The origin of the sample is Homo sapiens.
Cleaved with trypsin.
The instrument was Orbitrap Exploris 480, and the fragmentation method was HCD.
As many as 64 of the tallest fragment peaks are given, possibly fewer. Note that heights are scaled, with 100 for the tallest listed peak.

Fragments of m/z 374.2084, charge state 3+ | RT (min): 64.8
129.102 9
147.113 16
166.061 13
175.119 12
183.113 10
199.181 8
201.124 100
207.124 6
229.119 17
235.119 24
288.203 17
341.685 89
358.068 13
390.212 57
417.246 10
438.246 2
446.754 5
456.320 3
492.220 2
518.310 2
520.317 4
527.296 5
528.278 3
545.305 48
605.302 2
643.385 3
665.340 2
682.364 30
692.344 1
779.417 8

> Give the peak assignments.
201.124 a2, 341.685 y5++, 390.212 y6++, 545.305 y4, 682.364 y5, 235.119 int(PH), 288.203 y2, 229.119 b2, 175.119 y1, 417.246 y3, 779.417 y6, 207.124 int(PH-CO), 446.754 y7++, 527.296 y4-H2O, 528.278 y4-NH3, 665.340 y5-NH3, 492.220 int(PHQE), 605.302 int(PHQEL)

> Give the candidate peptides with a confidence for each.
DLLPHQELR (secure, 99%)

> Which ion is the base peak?
m/z 201.124 is identified as a2, representing the first 2 residues (DL), charge 1+, minus CO.

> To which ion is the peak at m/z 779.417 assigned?
At m/z 779.417: y6, corresponding to the last 6 residues (PHQELR), charge 1+.